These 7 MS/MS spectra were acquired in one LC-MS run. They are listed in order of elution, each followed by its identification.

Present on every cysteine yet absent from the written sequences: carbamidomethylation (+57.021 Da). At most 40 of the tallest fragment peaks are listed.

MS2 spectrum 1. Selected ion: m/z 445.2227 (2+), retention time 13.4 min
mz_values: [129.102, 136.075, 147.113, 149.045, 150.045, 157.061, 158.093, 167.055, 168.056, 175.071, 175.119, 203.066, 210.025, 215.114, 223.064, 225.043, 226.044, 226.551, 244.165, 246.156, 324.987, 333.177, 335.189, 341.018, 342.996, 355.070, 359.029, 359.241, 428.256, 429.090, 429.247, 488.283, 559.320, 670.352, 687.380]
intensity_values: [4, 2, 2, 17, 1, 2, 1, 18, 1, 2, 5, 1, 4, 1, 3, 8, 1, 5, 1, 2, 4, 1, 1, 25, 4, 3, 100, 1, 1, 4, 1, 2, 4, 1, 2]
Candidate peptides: {"SDQAELAR": "90%"}
Marked peaks:
| m/z | ion |
|---|---|
| 158.093 | y1-NH3 |
| 175.071 | a2 |
| 175.119 | y1 |
| 203.066 | b2 |
| 246.156 | y2 |
| 335.189 | y6-H2O^2 |
| 359.241 | y3 |
| 488.283 | y4 |
| 559.320 | y5 |
| 670.352 | y6-NH3 |
| 687.380 | y6 |

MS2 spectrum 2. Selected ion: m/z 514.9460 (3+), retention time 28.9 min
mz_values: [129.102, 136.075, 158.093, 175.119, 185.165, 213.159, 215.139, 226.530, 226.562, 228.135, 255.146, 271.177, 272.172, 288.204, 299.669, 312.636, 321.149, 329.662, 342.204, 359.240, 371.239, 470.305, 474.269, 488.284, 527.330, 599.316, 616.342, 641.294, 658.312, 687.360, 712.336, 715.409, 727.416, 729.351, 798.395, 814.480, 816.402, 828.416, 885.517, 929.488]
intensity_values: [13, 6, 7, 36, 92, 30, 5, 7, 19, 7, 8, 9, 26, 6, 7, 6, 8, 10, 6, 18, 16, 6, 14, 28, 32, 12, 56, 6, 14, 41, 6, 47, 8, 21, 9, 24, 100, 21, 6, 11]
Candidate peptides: {"TKDQNAAVVQEALR": "98%"}
Marked peaks:
| m/z | ion |
|---|---|
| 158.093 | y1-NH3 |
| 175.119 | y1 |
| 228.135 | internal VQ |
| 271.177 | y2-NH3 |
| 288.204 | y2 |
| 299.669 | y5-H2O^2 |
| 321.149 | b6-NH3^2 |
| 329.662 | b6^2 |
| 359.240 | y3 |
| 488.284 | y4 |
| 599.316 | y5-NH3 |
| 616.342 | y5 |
| 641.294 | b6-NH3 |
| 658.312 | b6 |
| 715.409 | y6 |
| 729.351 | b7 |
| 814.480 | y7 |
| 828.416 | b8 |
| 885.517 | y8 |
Probable second peptide in the scan: VIECGVVPR (2+), giving b2 213.159, y2 272.172, b3 342.204, y3 371.239, y4 470.305, y5 527.330, y6 687.360, y7 816.402, y8 929.488

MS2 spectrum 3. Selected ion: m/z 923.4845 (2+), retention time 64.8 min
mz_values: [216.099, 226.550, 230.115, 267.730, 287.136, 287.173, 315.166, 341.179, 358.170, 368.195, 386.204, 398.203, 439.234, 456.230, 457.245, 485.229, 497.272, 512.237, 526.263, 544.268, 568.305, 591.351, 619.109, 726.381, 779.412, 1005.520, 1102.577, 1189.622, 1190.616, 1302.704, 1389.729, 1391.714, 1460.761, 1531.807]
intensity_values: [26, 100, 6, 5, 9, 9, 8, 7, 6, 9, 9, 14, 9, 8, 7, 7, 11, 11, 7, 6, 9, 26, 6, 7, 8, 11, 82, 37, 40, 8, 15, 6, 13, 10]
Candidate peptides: {"SGAVAASLSPPESTPFTVK": "99%"}
Marked peaks:
| m/z | ion |
|---|---|
| 216.099 | b3 |
| 230.115 | internal AAS |
| 287.173 | a4 |
| 315.166 | b4 |
| 368.195 | b5-H2O |
| 386.204 | b5 |
| 439.234 | b6-H2O |
| 457.245 | b6 |
| 512.237 | internal PPEST |
| 526.263 | b7-H2O |
| 544.268 | b7 |
| 591.351 | y5 |
| 726.381 | b9-H2O |
| 1005.520 | y9 |
| 1102.577 | y10 |
| 1189.622 | y11 |
| 1190.616 | y11 iso1 |
| 1302.704 | y12 |
| 1389.729 | y13 |
| 1460.761 | y14 |
| 1531.807 | y15 |

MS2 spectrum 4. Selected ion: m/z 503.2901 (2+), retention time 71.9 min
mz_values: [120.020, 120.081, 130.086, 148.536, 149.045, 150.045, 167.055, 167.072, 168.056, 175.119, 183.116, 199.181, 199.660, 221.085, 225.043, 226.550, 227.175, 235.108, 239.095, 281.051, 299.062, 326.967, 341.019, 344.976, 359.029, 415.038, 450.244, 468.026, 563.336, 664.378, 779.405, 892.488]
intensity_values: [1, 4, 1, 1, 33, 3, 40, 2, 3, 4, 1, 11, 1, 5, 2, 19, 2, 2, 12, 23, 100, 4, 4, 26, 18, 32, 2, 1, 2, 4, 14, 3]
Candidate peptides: {"LLDTLFGAR": "90%"}
Marked peaks:
| m/z | ion |
|---|---|
| 120.081 | immonium F |
| 175.119 | y1 |
| 199.181 | a2 |
| 227.175 | b2 |
| 450.244 | y4 |
| 563.336 | y5 |
| 664.378 | y6 |
| 779.405 | y7 |
| 892.488 | y8 |

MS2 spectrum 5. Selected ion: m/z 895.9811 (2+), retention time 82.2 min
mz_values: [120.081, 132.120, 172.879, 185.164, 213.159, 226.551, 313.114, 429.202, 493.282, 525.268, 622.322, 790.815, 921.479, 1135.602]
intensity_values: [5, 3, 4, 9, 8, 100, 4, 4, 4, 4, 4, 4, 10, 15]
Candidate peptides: {"VINDTITLAEVEAFQK": "90%"}
Marked peaks:
| m/z | ion |
|---|---|
| 120.081 | immonium F |
| 185.164 | a2 |
| 213.159 | b2 |
| 429.202 | internal AEVE |
| 493.282 | y4 |
| 525.268 | b5-H2O |
| 622.322 | y5 |
| 921.479 | y8 |
| 1135.602 | y10 |

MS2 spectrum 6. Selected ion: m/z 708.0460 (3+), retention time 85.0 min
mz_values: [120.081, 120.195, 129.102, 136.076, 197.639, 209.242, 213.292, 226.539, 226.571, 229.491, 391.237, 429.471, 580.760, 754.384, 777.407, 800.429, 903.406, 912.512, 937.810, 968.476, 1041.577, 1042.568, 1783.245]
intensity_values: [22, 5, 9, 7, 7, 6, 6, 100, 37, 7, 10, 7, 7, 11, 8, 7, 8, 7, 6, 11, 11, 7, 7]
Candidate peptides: {"IIHPPSPGIEIDVDTFPFK": "90%"}
Marked peaks:
| m/z | ion |
|---|---|
| 120.081 | immonium F |
| 129.102 | y1-H2O |
| 391.237 | y3 |
| 754.384 | y6 |
| 912.512 | b9 |
| 968.476 | y8 |
| 1041.577 | b10 |

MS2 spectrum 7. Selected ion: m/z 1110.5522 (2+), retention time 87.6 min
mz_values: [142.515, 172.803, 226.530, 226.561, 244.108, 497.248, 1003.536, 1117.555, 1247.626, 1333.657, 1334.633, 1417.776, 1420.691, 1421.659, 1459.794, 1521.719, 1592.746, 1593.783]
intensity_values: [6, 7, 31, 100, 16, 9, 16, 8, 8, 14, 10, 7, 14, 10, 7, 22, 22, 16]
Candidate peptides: {"GWVTAIATSSENPDMILTASR": "90%"}
Marked peaks:
| m/z | ion |
|---|---|
| 244.108 | b2 |
| 497.248 | b5-H2O |
| 1003.536 | y9 |
| 1117.555 | y10 |
| 1333.657 | y12 |
| 1420.691 | y13 |
| 1521.719 | y14 |
| 1592.746 | y15 |

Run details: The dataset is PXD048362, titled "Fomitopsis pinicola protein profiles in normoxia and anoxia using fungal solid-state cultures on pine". The sample originates from Fomitopsis pinicola. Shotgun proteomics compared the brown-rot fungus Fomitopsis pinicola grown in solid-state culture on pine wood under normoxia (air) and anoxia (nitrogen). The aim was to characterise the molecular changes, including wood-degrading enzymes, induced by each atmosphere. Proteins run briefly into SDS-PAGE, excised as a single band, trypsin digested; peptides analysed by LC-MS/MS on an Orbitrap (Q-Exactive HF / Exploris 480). The protease here was trypsin. Instrument = Orbitrap Exploris 480.